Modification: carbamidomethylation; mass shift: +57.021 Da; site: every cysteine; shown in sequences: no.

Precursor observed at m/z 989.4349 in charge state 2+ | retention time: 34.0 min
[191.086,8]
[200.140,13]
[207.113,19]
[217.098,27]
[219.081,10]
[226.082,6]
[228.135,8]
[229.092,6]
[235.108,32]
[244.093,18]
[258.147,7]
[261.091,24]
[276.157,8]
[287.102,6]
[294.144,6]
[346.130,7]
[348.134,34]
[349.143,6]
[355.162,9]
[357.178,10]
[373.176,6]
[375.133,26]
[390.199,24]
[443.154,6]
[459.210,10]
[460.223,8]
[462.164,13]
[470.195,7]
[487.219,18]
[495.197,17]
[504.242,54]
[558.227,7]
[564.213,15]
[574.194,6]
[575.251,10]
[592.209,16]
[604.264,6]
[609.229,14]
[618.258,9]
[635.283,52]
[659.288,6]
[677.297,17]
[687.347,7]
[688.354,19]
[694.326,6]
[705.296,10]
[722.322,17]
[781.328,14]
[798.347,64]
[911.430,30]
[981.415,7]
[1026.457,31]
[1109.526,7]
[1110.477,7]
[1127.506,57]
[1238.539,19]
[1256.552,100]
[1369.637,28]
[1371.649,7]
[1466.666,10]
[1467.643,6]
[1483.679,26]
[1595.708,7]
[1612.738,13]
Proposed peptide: FSMENIETDIYMNNEK (prob. 99%)
Molecular formula: C84H128N20O31S2
Calculated mass: 1976.8496 Da
Explained intensity: 84%
Bonds covered: 13 of 15
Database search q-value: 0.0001
Observed mass: 1976.855 Da
What each peak is:
y10: 1256.552
y6: 798.347
y9: 1127.506
y4: 504.242
y5: 635.283
b3-H2O: 348.134
b2: 235.108
y8: 1026.457
y7: 911.430
y11: 1369.637
b2-H2O: 217.098
y12: 1483.679
internal MEN: 375.133
internal ME: 261.091
y3: 390.199
y10-H2O: 1238.539
a2: 207.113
y4-NH3: 487.219
internal EN: 244.093
b6: 722.322
b4: 495.197
b5-NH3: 592.209
b5: 609.229
y6-NH3: 781.328
y13: 1612.738
internal SMEN: 462.164
internal NI-CO: 200.140
internal IETD: 459.210
internal ENI: 357.178
y12-NH3: 1466.666
b6-NH3: 705.296
internal SM: 219.081
y5-NH3: 618.258
internal NI: 228.135
internal SM-CO: 191.086
y2: 276.157
y13-NH3: 1595.708
y2-H2O: 258.147
y9-NH3: 1110.477
a6: 694.326
y3-NH3: 373.176
internal NN: 229.092
internal EN-H2O: 226.082

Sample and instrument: Conditions of this sample: organism: Plasmodium falciparum; strain: NF54; extract: streptavidin pull-down of biotinylated proteins; method: nanoLC-MS/MS Orbitrap Exploris 480 DDA positive mode. Protein digestion was performed with trypsin. Tandem mass spectra were obtained by HCD.